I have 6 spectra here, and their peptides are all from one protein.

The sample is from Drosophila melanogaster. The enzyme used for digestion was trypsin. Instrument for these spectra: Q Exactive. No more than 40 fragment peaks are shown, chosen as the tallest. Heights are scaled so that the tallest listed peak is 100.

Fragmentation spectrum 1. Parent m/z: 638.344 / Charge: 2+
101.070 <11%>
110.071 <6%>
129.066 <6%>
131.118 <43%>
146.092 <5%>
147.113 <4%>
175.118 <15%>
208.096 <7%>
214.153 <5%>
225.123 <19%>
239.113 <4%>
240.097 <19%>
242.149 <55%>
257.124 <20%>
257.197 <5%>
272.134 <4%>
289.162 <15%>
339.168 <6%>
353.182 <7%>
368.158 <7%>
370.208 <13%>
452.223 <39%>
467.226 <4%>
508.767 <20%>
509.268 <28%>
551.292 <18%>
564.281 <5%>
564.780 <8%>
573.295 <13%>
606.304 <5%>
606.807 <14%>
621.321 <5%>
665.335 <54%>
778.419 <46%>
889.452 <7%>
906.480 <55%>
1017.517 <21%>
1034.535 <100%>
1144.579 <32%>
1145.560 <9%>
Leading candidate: LQQQLNVYNR, almost certain, 99%
Ion assignments: imm. Q 101.070 | y1 175.118 | a2 214.153 | b2-NH3 225.123 | b2 242.149 | internal-QQ 257.124 | y2-NH3 272.134 | y2 289.162 | b3-NH3 353.182 | b3 370.208 | y3 452.223 | y4 551.292 | y5 665.335 | y6 778.419 | y7-NH3 889.452 | y7 906.480 | y8-NH3 1017.517 | y8 1034.535 | y9-NH3 1145.560

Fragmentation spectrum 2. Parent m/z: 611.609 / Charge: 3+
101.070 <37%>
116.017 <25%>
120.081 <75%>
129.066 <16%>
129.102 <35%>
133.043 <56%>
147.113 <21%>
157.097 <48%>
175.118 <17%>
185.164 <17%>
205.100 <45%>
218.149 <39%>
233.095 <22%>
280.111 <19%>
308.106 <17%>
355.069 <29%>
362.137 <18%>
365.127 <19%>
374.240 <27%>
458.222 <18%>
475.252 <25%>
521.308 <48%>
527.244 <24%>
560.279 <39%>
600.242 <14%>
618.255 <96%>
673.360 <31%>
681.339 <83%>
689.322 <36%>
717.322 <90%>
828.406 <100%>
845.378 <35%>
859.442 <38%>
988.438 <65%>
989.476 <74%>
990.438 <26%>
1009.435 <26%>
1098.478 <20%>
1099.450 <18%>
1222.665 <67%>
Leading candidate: KAEEC(cam)VQC(cam)FC(cam)FGVAK, almost certain, 99%
Ion assignments: imm. Q 101.070 | imm. F 120.081 | y1-H2O 129.102 | imm. C(cam) 133.043 | y1 147.113 | internal-GV 157.097 | y2 218.149 | internal-C(cam)F-CO 280.111 | internal-C(cam)F 308.106 | internal-C(cam)FG 365.127 | y4 374.240 | b4 458.222 | y5 521.308 | b5-H2O 600.242 | b5 618.255 | y6 681.339 | b6 717.322 | y7 828.406 | b7 845.378 | y8 988.438
Probable second peptide in the scan: TMEWIEQQR (2+, m/z 610.79): y1 175.118 | b2 233.095 | b3 362.137 | y4 560.279 | y5 673.360 | y6 859.442

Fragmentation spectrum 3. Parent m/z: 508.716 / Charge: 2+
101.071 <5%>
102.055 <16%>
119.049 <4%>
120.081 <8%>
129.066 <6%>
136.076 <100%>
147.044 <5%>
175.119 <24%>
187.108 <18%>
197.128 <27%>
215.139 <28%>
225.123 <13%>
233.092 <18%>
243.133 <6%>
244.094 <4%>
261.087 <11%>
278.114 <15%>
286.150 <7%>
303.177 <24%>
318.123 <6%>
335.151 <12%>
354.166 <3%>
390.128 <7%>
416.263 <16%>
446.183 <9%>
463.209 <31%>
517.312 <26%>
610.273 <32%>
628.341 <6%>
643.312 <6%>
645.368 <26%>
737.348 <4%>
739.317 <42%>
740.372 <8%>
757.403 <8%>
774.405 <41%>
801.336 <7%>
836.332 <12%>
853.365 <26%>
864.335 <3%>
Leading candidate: YNEFQC(cam)R, almost certain, 99%
Ion assignments: imm. Q 101.071 | imm. E 102.055 | imm. F 120.081 | imm. Y 136.076 | y1 175.119 | internal-NE 244.094 | b2-NH3 261.087 | b2 278.114 | y2-NH3 318.123 | y2 335.151 | b3-NH3 390.128 | y3-NH3 446.183 | y3 463.209 | y4 610.273 | y5 739.317 | y6-NH3 836.332 | y6 853.365
Probable second peptide in the scan: ELEQTIQR (2+, m/z 508.77): b2 243.133 | y2 303.177 | y3 416.263 | y4 517.312 | y5 645.368 | y6 774.405

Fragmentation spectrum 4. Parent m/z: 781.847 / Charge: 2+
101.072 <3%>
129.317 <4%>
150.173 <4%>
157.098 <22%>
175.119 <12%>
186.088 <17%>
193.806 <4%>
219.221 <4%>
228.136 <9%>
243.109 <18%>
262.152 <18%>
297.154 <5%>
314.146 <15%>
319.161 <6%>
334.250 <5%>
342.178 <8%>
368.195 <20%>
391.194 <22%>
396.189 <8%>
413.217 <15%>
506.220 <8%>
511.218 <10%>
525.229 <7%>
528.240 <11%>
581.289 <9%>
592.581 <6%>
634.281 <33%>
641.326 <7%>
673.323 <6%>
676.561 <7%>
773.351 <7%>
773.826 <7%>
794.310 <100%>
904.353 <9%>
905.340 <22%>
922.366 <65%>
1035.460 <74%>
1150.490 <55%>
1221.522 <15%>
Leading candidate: VGANADLQC(cam)GADESR, almost certain, 99%
Ion assignments: imm. Q 101.072 | b2 157.098 | y1 175.119 | internal-AN 186.088 | b3 228.136 | internal-GAN 243.109 | y2 262.152 | internal-GANA 314.146 | b4 342.178 | y3 391.194 | b5-NH3 396.189 | b5 413.217 | y4 506.220 | b6-NH3 511.218 | b6 528.240 | y6 634.281 | b7 641.326 | y7 794.310 | y8-H2O 904.353 | y8-NH3 905.340 | y8 922.366 | y9 1035.460 | y10 1150.490 | y11 1221.522

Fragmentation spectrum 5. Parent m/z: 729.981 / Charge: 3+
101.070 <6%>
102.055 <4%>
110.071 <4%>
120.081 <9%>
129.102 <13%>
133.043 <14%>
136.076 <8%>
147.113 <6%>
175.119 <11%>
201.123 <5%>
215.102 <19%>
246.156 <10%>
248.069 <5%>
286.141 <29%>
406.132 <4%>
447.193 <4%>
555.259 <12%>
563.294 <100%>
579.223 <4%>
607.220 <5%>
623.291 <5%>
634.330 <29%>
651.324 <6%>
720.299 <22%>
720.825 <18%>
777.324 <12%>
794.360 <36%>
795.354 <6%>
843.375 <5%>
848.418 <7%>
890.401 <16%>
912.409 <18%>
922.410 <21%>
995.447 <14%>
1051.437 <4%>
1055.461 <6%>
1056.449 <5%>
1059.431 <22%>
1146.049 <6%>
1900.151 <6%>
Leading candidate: C(cam)PEGYLGLSC(cam)EQC(cam)APGYAR, almost certain, 99%
Ion assignments: imm. Q 101.070 | imm. E 102.055 | a1 133.043 | imm. Y 136.076 | y1 175.119 | internal-LS 201.123 | y2 246.156 | internal-SC(cam) 248.069 | y5 563.294 | a5 579.223 | b5 607.220 | y6 634.330 | b6 720.299 | b7 777.324 | y7 794.360 | b8 890.401 | y8 922.410

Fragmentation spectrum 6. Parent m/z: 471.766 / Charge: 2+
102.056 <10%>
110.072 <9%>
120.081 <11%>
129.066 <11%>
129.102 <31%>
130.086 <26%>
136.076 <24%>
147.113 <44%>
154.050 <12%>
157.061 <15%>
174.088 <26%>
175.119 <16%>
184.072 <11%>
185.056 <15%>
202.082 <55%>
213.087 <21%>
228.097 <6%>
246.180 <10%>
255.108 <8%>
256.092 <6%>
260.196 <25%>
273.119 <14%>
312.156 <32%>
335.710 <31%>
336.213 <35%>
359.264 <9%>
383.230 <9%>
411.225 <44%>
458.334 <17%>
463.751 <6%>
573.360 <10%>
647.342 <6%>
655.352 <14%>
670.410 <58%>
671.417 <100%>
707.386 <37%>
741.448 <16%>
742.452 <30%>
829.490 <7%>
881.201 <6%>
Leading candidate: NSAPDVVIK, almost certain, 99%
Ion assignments: y1-H2O 129.102 | y1-NH3 130.086 | y1 147.113 | a2 174.088 | b2-H2O 184.072 | b2-NH3 185.056 | b2 202.082 | internal-PD 213.087 | b3-H2O 255.108 | b3-NH3 256.092 | y2 260.196 | b3 273.119 | internal-PDV 312.156 | y6 2+ 335.710 | y3 359.264 | internal-PDVV 411.225 | y4 458.334 | y5 573.360 | y6 670.410 | y7 741.448

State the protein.
Terribly reduced optic lobes, isoform BD (trol, A0ACD4DAU3).